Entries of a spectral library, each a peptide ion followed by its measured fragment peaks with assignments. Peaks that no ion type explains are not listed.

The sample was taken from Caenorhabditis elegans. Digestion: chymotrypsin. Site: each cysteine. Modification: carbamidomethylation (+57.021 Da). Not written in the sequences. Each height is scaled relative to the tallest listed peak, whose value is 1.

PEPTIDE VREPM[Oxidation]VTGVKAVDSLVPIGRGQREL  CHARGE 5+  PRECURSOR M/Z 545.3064
228.171 ... 0.03 [int. VK]
385.220 ... 0.04 [b3]
482.273 ... 0.06 [b4]
629.308 ... 0.09 [b5]
728.376 ... 0.03 [b6]
798.422 ... 0.06 [y7-NH3]
815.449 ... 0.04 [y7]
829.423 ... 0.04 [b7]
886.447 ... 0.02 [b8]
928.533 ... 0.07 [y8]
957.519 ... 0.03 [a9]
985.514 ... 0.14 [b9]
1007.575 ... 0.04 [y9-H2O]
1025.586 ... 1.00 [y9]
1124.654 ... 0.11 [y10]
1184.647 ... 0.03 [b11]
1283.717 ... 0.02 [b12]
1324.770 ... 0.06 [y12]
1398.737 ... 0.02 [b13]
1439.800 ... 0.07 [y13]
1467.772 ... 0.03 [b14-H2O]
1485.775 ... 0.06 [b14]
1538.866 ... 0.05 [y14]
1609.904 ... 0.09 [y15]
1737.996 ... 0.03 [y16]
1995.137 ... 0.06 [y19]
2094.212 ... 0.02 [y20]
Match probability: 99%

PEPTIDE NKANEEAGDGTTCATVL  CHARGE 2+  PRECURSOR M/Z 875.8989
173.129 ... 0.62 [int. TV-CO]
201.124 ... 0.41 [int. TV]
204.079 ... 0.16 [int. CA-CO]
226.119 ... 0.21 [b2-NH3]
231.171 ... 0.28 [y2]
232.075 ... 0.25 [int. CA]
243.145 ... 0.20 [b2]
262.086 ... 0.30 [int. TC]
296.172 ... 0.20 [b3-H2O]
314.184 ... 0.24 [b3]
315.113 ... 1.00 [int. TCA-H2O]
333.125 ... 0.25 [int. TCA]
428.225 ... 0.21 [b4]
557.269 ... 0.35 [b5]
585.757 ... 0.21 [b12-H2O++]
686.311 ... 0.52 [b6]
757.349 ... 0.49 [b7]
929.397 ... 0.47 [b9]
986.418 ... 0.21 [b10]
1069.458 ... 0.32 [b11-H2O]
1087.471 ... 0.48 [b11]
1170.505 ... 0.37 [b12-H2O]
1188.512 ... 0.45 [b12]
1502.620 ... 0.16 [b15-H2O]
Match probability: 99%

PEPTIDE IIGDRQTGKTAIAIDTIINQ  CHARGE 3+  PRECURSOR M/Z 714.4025
157.134 ... 0.16 [int. AI-CO]
185.129 ... 0.23 [int. AI]
199.181 ... 0.57 [a2]
227.176 ... 0.25 [b2]
244.093 ... 0.82 [y2-NH3]
261.120 ... 1.00 [y2]
357.177 ... 0.16 [y3-NH3]
401.205 ... 0.15 [int. AIDT]
784.432 ... 0.32 [b7]
841.453 ... 0.22 [b8]
969.549 ... 0.27 [b9]
1052.588 ... 0.16 [b10-H2O]
1070.598 ... 0.16 [b10]
1123.623 ... 0.19 [b11-H2O]
1141.634 ... 0.79 [b11]
1226.722 ... 0.48 [a12]
1254.717 ... 0.77 [b12]
1297.761 ... 0.26 [a13]
1325.755 ... 0.92 [b13]
1410.851 ... 0.22 [a14]
1438.838 ... 0.44 [b14]
1553.868 ... 0.71 [b15]
1626.917 ... 0.16 [a16]
1636.904 ... 0.73 [b16-H2O]
1654.914 ... 0.44 [b16]
Match probability: 99%

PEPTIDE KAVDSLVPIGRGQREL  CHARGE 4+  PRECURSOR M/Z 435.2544
197.128 ... 0.03 [int. VP]
199.108 ... 0.02 [b4-NH3++]
281.197 ... 0.03 [b3-H2O]
299.208 ... 0.04 [b3]
357.213 ... 0.03 [b7++]
414.235 ... 0.05 [b4]
501.267 ... 0.10 [b5]
586.356 ... 0.08 [a6]
596.341 ... 0.08 [b6-H2O]
602.327 ... 0.03 [y5]
614.351 ... 0.24 [b6]
798.422 ... 0.18 [y7-NH3]
815.449 ... 0.17 [y7]
911.507 ... 0.08 [y8-NH3]
928.533 ... 0.22 [y8]
1007.574 ... 0.06 [y9-H2O]
1025.586 ... 1.00 [y9]
1124.653 ... 0.04 [y10]
Match probability: 99%

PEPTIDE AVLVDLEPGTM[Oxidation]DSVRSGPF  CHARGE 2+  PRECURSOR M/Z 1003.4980
171.113 ... 0.14 [b2]
263.139 ... 0.03 [y2]
284.125 ... 0.03 [int. EPG]
284.197 ... 0.18 [b3]
328.187 ... 0.12 [int. LVD]
358.161 ... 0.03 [int. DLE]
498.293 ... 0.05 [b5]
563.295 ... 0.04 [y5]
749.396 ... 0.18 [y7]
864.422 ... 0.06 [y8]
947.458 ... 0.04 [y9-CH4SO]
1048.505 ... 0.02 [y10-CH4SO]
1105.531 ... 0.05 [y11-CH4SO]
1169.525 ... 0.03 [y11]
1202.581 ... 1.00 [y12-CH4SO]
1266.582 ... 0.44 [y12]
1331.624 ... 0.13 [y13-CH4SO]
1395.625 ... 0.03 [y13]
1444.709 ... 0.08 [y14-CH4SO]
1559.736 ... 0.10 [y15-CH4SO]
1623.734 ... 0.04 [y15]
Match probability: 99%